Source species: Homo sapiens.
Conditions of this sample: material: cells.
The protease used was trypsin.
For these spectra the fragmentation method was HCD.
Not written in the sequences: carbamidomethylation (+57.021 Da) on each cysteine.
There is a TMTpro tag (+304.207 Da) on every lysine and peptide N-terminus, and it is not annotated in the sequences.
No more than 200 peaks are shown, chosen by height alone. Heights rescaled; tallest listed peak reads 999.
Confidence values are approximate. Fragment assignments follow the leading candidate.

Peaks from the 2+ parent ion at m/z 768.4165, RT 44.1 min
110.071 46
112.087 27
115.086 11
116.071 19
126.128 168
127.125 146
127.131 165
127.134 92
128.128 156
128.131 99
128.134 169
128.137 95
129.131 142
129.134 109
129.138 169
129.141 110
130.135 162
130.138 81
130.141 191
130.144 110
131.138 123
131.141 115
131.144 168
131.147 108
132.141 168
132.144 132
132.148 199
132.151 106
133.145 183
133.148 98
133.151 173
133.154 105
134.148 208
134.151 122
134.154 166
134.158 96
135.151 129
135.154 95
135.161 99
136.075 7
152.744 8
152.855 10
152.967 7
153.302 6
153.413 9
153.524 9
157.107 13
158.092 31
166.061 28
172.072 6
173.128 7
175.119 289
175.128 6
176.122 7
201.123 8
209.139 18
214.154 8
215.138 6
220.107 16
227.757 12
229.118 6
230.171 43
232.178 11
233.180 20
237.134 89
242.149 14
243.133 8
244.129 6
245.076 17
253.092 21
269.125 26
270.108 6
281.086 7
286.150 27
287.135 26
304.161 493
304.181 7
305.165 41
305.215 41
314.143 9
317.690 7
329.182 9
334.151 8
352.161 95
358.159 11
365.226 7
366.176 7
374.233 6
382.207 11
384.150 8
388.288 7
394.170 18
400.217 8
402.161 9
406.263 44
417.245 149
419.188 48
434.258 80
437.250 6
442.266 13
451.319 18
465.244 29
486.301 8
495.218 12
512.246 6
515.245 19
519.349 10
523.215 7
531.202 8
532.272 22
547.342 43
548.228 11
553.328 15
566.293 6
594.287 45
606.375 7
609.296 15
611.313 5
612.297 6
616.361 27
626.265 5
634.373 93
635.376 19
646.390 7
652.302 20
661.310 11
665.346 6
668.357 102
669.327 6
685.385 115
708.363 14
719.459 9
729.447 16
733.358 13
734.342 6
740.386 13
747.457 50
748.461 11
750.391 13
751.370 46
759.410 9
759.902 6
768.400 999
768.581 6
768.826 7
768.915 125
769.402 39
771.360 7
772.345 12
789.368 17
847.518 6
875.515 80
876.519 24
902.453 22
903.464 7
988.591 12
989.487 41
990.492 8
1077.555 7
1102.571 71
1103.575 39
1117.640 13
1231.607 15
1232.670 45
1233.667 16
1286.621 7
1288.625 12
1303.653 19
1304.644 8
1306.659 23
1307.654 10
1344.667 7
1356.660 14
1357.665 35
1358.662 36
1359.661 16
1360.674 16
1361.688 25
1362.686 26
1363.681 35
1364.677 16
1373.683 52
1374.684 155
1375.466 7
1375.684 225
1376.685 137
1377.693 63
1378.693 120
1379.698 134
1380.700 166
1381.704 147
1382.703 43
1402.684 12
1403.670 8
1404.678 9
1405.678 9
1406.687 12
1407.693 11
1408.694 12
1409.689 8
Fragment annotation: 112.087 -> R-NH3 immonium; 126.128 -> reporter ion; 127.125 -> reporter ion; 127.131 -> reporter ion; 127.134 -> reporter ion; 128.128 -> reporter ion; 128.131 -> reporter ion; 128.134 -> reporter ion; 128.137 -> reporter ion; 129.131 -> reporter ion; 129.134 -> reporter ion; 129.138 -> reporter ion; 129.141 -> reporter ion; 130.135 -> reporter ion; 130.138 -> reporter ion; 130.141 -> reporter ion; 130.144 -> reporter ion; 131.138 -> reporter ion; 131.141 -> reporter ion; 131.144 -> reporter ion; 131.147 -> reporter ion; 132.141 -> reporter ion; 132.144 -> reporter ion; 132.148 -> reporter ion; 132.151 -> reporter ion; 133.145 -> reporter ion; 133.148 -> reporter ion; 133.151 -> reporter ion; 133.154 -> reporter ion; 134.148 -> reporter ion; 134.151 -> reporter ion; 134.154 -> reporter ion; 134.158 -> reporter ion; 135.151 -> reporter ion; 135.154 -> reporter ion; 135.161 -> reporter ion; 157.107 -> y1-H2O; 158.092 -> y1-NH3; 175.119 -> y1; 176.122 -> y1 13C; 286.150 -> y2-H2O; 287.135 -> y2-NH3; 304.161 -> y2; 305.165 -> y2 13C; 305.215 -> intact tag; 329.182 -> int SIQ; 358.159 -> int IED; 402.161 -> y3-NH3; 406.263 -> a1; 419.188 -> y3; 434.258 -> b1; 442.266 -> int LSIQ; 519.349 -> a2; 531.202 -> y4-NH3; 547.342 -> b2; 548.228 -> y4; 606.375 -> a3; 616.361 -> b3-H2O; 634.373 -> b3; 635.376 -> b3 13C; 661.310 -> y5; 719.459 -> a4; 729.447 -> b4-H2O; 747.457 -> b4; 748.461 -> b4 13C; 759.410 -> p-H2O²⁺; 759.902 -> p-NH3²⁺; 771.360 -> y6-H2O; 772.345 -> y6-NH3; 789.368 -> y6; 847.518 -> a5; 875.515 -> b5; 876.519 -> b5 13C; 902.453 -> y7; 903.464 -> y7 13C; 988.591 -> b6; 989.487 -> y8; 990.492 -> y8 13C; 1102.571 -> y9; 1103.575 -> y9 13C; 1117.640 -> b7; 1232.670 -> b8; 1233.667 -> b8 13C; 1344.667 -> b9-NH3
Match: ELSIQIEDER
Match confidence: very high
Mods: only the fixed ones; Elemental formula: C59[13C]7H111N15[15N]2O24; Monoisotopic mass: 1534.8163 Da; Matched intensity: 61%; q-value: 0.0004; Protein: Cingulin (CGN, Q9P2M7); Protein positions: 1084-1093; Measured neutral mass: 1534.818 Da; Residues whose order the peaks leave open: none